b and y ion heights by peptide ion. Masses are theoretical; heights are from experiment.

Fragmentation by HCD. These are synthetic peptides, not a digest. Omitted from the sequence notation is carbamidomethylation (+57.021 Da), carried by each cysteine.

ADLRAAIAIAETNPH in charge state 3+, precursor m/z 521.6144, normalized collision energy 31
x=156.077 y=17 (y1)
x=187.071 y=1 (b2)
x=234.614 y=1 (y4 2+)
x=253.130 y=57 (y2)
x=264.150 y=1 (b5 2+)
x=299.135 y=1 (y5 2+)
x=299.669 y=3 (b6 2+)
x=334.654 y=3 (y6 2+)
x=356.211 y=6 (b7 2+)
x=367.172 y=6 (y3)
x=391.196 y=3 (y7 2+)
x=391.730 y=11 (b8 2+)
x=448.272 y=3 (b9 2+)
x=456.257 y=2 (b4)
x=468.220 y=27 (y4)
x=483.790 y=1 (b10 2+)
x=527.294 y=3 (b5)
x=597.263 y=33 (y5)
x=598.331 y=17 (b6)
x=598.835 y=1 (b12 2+)
x=668.300 y=66 (y6)
x=688.886 y=1 (y13 2+)
x=711.415 y=39 (b7)
x=746.399 y=1 (y14 2+)
x=781.384 y=11 (y7)
x=782.452 y=100 (b8)
x=852.421 y=4 (y8)
x=895.536 y=17 (b9)
x=966.573 y=3 (b10)

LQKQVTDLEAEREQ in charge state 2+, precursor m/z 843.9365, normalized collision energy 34
x=147.076 y=3 (y1)
x=242.150 y=48 (b2)
x=276.119 y=1 (y2)
x=370.245 y=7 (b3)
x=432.220 y=18 (y3)
x=498.303 y=39 (b4)
x=561.263 y=7 (y4)
x=595.288 y=1 (y10 2+)
x=597.372 y=9 (b5)
x=632.300 y=34 (y5)
x=659.318 y=1 (y11 2+)
x=698.420 y=1 (b6)
x=723.365 y=37 (y12 2+)
x=761.342 y=22 (y6)
x=787.394 y=3 (y13 2+)
x=813.446 y=3 (b7)
x=874.427 y=64 (y7)
x=989.453 y=35 (y8)
x=1090.501 y=100 (y9)
x=1189.570 y=91 (y10)
x=1317.628 y=70 (y11)
x=1445.723 y=41 (y12)

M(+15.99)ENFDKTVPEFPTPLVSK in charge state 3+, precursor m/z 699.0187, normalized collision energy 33
x=147.113 y=9 (y1)
x=234.145 y=19 (y2)
x=272.179 y=1 (y5 2+)
x=277.085 y=18 (b2)
x=333.213 y=15 (y3)
x=371.229 y=22 (y7 2+)
x=391.128 y=13 (b3)
x=441.687 y=5 (b7 2+)
x=444.763 y=8 (y8 2+)
x=446.297 y=2 (y4)
x=538.197 y=9 (b4)
x=543.350 y=82 (y5)
x=557.811 y=21 (y10 2+)
x=644.398 y=16 (y6)
x=653.224 y=15 (b5)
x=741.451 y=100 (y7)
x=781.319 y=7 (b6)
x=882.366 y=27 (b7)
x=888.519 y=45 (y8)
x=981.435 y=23 (b8)
x=1017.562 y=13 (y9)
x=1114.614 y=48 (y10)
x=1207.530 y=7 (b10)
x=1213.683 y=2 (y11)

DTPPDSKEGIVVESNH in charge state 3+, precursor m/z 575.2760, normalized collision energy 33
x=156.077 y=100 (y1)
x=217.082 y=16 (b2)
x=270.120 y=8 (y2)
x=293.135 y=4 (y5 2+)
x=342.669 y=1 (y6 2+)
x=357.152 y=19 (y3)
x=399.211 y=12 (y7 2+)
x=486.194 y=27 (y4)
x=520.748 y=1 (b10 2+)
x=556.291 y=4 (y10 2+)
x=570.283 y=2 (b11 2+)
x=585.263 y=37 (y5)
x=599.807 y=6 (y11 2+)
x=619.817 y=2 (b12 2+)
x=657.320 y=5 (y12 2+)
x=684.331 y=21 (y6)
x=684.338 y=21 (b13 2+)
x=705.847 y=33 (y13 2+)
x=754.373 y=24 (y14 2+)
x=797.415 y=2 (y7)
x=854.437 y=4 (y8)
x=927.405 y=2 (b9)
x=983.479 y=3 (y9)

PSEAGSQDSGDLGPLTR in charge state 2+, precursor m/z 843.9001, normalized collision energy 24
x=175.119 y=25 (y1)
x=185.092 y=33 (b2)
x=276.167 y=21 (y2)
x=314.135 y=69 (b3)
x=385.172 y=82 (b4)
x=389.251 y=4 (y3)
x=442.193 y=17 (b5)
x=486.303 y=44 (y4)
x=529.225 y=19 (b6)
x=543.325 y=99 (y5)
x=623.307 y=3 (y12 2+)
x=651.818 y=7 (y13 2+)
x=656.409 y=100 (y6)
x=657.284 y=24 (b7)
x=687.336 y=18 (y14 2+)
x=751.858 y=34 (y15 2+)
x=771.436 y=15 (y7)
x=772.311 y=62 (b8)
x=795.374 y=30 (y16 2+)
x=828.457 y=51 (y8)
x=859.343 y=10 (b9)
x=915.489 y=89 (y9)
x=1030.516 y=77 (y10)
x=1144.475 y=21 (b12)
x=1158.575 y=43 (y11)
x=1201.497 y=11 (b13)
x=1245.607 y=43 (y12)
x=1302.628 y=95 (y13)
x=1373.666 y=59 (y14)
x=1411.634 y=8 (b15)
x=1502.708 y=17 (y15)
x=1512.681 y=3 (b16)
x=1589.740 y=11 (y16)